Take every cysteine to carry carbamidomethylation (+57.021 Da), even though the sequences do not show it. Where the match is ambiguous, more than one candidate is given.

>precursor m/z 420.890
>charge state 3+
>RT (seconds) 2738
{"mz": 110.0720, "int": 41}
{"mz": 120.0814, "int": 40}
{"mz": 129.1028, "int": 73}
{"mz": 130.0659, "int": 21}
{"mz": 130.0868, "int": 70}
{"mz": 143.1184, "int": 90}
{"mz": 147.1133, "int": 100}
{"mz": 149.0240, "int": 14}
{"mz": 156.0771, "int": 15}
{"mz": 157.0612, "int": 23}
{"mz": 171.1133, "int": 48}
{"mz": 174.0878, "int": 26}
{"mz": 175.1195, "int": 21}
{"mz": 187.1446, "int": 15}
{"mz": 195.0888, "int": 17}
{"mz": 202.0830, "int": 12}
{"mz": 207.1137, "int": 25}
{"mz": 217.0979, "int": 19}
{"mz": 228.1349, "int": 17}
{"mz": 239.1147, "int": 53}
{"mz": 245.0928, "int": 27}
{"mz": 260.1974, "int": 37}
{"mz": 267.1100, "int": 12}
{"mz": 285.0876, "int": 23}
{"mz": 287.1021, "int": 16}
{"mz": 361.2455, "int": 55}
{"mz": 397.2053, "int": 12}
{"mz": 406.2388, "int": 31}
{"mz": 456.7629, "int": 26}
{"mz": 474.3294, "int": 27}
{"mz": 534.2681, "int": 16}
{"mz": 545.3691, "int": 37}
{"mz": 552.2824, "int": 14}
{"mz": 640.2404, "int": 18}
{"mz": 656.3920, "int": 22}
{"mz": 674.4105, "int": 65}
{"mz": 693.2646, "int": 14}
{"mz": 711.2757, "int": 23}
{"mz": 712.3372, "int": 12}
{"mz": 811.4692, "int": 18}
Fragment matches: 147.1133 is y1, 260.1974 is y2, 361.2455 is y3, 474.3294 is y4, 545.3691 is y5, 674.4105 is y6, 811.4692 is y7, 406.2388 is y7^2, 456.7629 is y8^2, 202.0830 is b2, 129.1028 is y1-18, 130.0868 is y1-17, 174.0878 is a2, 239.1147 is int. TH, 267.1100 is int. HE, 110.0720 is Imm-H, 120.0814 is Imm-F
Putative peptide: NSFTHEALTLK (0.99)
Elemental formula: C56H89N15O18; Cleavages seen: 9 of 10; Taxon: Homo sapiens; Observed mass: 1259.648 Da

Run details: The biological source of the sample is Homo sapiens. Fragmentation was carried out by HCD.